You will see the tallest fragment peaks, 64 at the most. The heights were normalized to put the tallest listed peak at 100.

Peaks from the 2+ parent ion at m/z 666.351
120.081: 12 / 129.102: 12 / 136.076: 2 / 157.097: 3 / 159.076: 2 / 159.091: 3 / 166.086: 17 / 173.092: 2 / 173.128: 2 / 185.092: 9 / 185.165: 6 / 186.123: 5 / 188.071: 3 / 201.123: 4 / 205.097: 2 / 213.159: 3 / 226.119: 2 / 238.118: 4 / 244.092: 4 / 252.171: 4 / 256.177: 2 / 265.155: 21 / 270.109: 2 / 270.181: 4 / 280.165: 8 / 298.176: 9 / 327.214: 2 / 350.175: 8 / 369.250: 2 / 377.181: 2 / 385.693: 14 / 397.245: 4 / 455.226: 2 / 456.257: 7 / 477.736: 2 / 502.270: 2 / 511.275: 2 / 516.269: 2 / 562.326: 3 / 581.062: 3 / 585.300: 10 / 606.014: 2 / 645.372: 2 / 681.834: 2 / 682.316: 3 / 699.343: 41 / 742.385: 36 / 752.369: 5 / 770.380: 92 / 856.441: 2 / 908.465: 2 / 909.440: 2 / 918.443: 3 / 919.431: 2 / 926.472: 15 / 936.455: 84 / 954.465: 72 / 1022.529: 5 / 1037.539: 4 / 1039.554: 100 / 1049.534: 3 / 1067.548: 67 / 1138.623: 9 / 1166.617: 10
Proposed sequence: RVAEENAPSIVF, 99%
Mods: none | Protein match: Probable 26S proteasome regulatory subunit 4 (rpt-2, O16368) | Organism: Caenorhabditis elegans
Peaks accounted for: 1039.554: a10 | 770.380: b7 | 936.455: b9-H2O | 954.465: b9 | 1067.548: b10 | 699.343: b6 | 742.385: a7 | 265.155: y2 | 166.086: y1 | 926.472: a9 | 385.693: b7^2+ | 120.081: imm(F) | 1166.617: b11 | 585.300: b5 | 185.092: int. PS | 1138.623: a11 | 298.176: int. PSI | 280.165: int. PSI-H2O | 350.175: b6^2+ | 456.257: b4 | 185.165: int. IV-CO | 752.369: b7-H2O | 201.123: int. SI | 397.245: int. PSIV | 244.092: int. EN | 157.097: int. PS-CO | 562.326: y5 | 1049.534: b10-H2O | 682.316: b6-NH3 | 213.159: int. IV | 173.128: int. SI-CO | 377.181: b7-NH3^2+ | 477.736: b9^2+ | 327.214: b3 | 256.177: b2

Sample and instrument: Origin (species): Caenorhabditis elegans. The study asks whether the disordered C-terminal domain of the synaptonemal complex protein SYP-4 carries phosphorylation sites that regulate meiotic crossovers in C. elegans. HA-tagged SYP-4 was immunoprecipitated from meiotic nuclei of synchronised young adults (three biological replicates; two trypsin-digested, one chymotrypsin-digested) and analysed for phosphosites. There are no treatment or genotype comparisons. Sample details: strain: syp-4::ha(ie29); gfp::cosa-1(meIs8); genotype: HA-tagged SYP-4, GFP-tagged COSA-1; material: meiotic nuclei from germline; time: young adult (48 hours after L1); medium: peptone-enriched nematode growth medium with E. coli OP50; treatment: bait: anti-HA antibody (SYP-4::HA); extract: anti-HA immunoprecipitation, in-gel digestion. Cleaved with chymotrypsin.